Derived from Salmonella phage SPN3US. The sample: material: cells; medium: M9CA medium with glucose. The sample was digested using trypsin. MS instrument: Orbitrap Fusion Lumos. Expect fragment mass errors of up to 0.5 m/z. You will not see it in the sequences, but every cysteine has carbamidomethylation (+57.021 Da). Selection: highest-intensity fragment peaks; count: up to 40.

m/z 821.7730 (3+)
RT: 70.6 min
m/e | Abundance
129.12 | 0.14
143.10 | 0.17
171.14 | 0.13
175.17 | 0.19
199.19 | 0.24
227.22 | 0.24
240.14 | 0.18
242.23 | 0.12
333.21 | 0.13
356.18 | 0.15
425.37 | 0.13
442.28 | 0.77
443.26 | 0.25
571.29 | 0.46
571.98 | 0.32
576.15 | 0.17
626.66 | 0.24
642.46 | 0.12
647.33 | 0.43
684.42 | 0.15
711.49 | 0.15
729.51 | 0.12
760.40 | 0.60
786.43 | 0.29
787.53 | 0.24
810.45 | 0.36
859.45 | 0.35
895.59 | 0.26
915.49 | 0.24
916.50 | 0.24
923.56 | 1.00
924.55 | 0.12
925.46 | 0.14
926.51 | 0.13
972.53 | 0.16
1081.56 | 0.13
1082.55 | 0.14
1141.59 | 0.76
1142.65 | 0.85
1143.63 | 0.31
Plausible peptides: {"EQEKPVTIVGLQPEEGSSIPGIR": "confident"}
Monoisotopic mass: 2462.3017 Da; Precursor error: -1.8 ppm; Intensity explained: 34%; Backbone bonds with an ion: 10 of 22; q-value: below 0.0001; Neutral mass: 2462.297 Da
Fragment assignments: {"175.17": "y1", "240.14": "b2-H2O", "356.18": "b6++", "442.28": "y4", "443.26": "y4 13C", "571.29": "y11++", "642.46": "y6", "729.51": "y7", "786.43": "y8", "915.49": "y9", "925.46": "b8", "1081.56": "b10", "1141.59": "y11"}